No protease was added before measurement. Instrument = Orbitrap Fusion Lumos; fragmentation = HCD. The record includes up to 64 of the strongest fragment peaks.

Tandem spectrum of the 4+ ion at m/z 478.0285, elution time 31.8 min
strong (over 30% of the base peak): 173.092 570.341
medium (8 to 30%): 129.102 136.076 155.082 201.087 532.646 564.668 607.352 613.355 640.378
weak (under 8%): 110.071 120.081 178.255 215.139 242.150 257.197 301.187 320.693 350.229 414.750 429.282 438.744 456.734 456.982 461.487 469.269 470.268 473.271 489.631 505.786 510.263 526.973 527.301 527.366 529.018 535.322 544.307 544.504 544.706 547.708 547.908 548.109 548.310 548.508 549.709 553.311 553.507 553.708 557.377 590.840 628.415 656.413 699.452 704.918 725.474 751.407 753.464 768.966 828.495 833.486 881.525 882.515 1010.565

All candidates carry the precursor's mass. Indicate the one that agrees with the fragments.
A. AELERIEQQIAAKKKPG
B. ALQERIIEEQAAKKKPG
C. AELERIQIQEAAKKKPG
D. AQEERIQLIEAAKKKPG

Answer: C (AELERIQIQEAAKKKPG). Matches (b and y ions) = 12 for A, 8 for B, 15 for C and 10 for D.

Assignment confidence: high
Identified fragments: 155.082 [y2-H2O], 173.092 [y2], 201.087 [b2], 242.150 [internal IQ], 257.197 [internal KK], 301.187 [y3], 350.229 [y7²⁺], 414.750 [y8²⁺], 429.282 [y4], 470.268 [y9-NH3²⁺], 489.631 [y13³⁺], 532.646 [y14³⁺], 535.322 [y10²⁺], 557.377 [y5], 570.341 [y15³⁺], 590.840 [y11-NH3²⁺], 613.355 [y16³⁺], 628.415 [y6], 699.452 [y7], 828.495 [y8]